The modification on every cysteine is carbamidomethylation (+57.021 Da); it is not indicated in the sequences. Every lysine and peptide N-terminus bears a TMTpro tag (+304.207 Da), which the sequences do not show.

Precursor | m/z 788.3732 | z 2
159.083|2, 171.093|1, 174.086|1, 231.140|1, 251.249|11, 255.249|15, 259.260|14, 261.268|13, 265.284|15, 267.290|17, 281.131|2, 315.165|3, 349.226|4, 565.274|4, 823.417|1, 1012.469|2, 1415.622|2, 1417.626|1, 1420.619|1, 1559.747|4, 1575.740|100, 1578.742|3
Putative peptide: TCGSSVDMASTR, probability 0.60 / anything else, probability 0.40
Matched peaks: 565.274: y5 | 1575.740: precursor

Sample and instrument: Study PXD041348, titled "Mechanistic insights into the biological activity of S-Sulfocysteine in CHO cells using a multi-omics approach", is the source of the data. The biological source of the sample is Cricetulus griseus. The sample: run type: fraction series; strain: CHO-K1 GS; material: cells; extract: tryptic peptides, high pH reversed-phase fraction; fraction: fraction 2. The peptides come from proteins digested with trypsin. Acquisition instrument: timsTOF Pro.